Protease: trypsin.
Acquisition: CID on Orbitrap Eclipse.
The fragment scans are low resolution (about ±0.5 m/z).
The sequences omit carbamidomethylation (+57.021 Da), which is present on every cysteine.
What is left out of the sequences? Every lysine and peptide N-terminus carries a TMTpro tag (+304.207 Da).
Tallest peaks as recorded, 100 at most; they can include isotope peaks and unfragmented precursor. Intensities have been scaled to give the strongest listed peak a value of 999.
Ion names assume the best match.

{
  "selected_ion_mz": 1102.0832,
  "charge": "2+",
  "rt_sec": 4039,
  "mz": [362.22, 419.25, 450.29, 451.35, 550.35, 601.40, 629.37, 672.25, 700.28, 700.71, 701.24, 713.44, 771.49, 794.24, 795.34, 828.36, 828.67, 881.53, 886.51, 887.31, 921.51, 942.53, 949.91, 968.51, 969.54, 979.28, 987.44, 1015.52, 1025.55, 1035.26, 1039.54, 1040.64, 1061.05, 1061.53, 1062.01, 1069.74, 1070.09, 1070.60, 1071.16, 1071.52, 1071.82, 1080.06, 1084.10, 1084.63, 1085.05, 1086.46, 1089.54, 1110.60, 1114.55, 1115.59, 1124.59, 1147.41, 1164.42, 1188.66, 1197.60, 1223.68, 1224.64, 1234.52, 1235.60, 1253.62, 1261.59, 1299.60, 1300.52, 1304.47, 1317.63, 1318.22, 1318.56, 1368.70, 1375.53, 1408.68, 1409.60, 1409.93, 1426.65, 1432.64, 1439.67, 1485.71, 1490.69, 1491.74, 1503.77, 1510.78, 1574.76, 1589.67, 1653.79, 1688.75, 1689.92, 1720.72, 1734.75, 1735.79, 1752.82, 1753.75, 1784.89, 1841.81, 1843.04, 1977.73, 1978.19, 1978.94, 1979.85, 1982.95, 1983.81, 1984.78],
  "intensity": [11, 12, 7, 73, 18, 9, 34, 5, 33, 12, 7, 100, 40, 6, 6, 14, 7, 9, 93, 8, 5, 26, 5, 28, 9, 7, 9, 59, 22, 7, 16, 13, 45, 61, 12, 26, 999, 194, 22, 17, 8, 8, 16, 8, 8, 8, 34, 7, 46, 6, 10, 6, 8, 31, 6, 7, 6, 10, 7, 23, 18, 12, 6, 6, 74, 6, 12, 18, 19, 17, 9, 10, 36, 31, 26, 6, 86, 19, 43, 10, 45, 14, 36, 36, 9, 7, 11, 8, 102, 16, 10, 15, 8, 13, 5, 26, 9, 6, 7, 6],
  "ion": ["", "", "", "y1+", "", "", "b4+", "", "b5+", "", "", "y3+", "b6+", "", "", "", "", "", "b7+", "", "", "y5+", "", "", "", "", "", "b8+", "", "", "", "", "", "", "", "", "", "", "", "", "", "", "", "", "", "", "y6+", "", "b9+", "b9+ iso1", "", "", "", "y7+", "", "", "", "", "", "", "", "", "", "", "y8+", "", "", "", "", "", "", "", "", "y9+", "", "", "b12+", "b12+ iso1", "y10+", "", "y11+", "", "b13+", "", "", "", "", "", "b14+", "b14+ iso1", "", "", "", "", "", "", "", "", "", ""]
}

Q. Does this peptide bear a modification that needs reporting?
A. Yes (oxidation on M10).

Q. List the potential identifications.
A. GGPLAADEVM(ox)NDYVK (high, 99%)

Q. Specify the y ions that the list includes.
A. y1, y3, y5, y6, y7, y8, y9, y10 and y11.

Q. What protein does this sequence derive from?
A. Iron(III) dicitrate transport system, periplasmic iron-binding protein FecB (KY5_3421, A0A291Q9R6), residues 313 to 327.

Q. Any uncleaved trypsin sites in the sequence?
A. Count: 0.

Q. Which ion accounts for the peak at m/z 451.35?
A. The ion y1+ gives the peak at m/z 451.35; it corresponds to the last residue (K), charge 1+.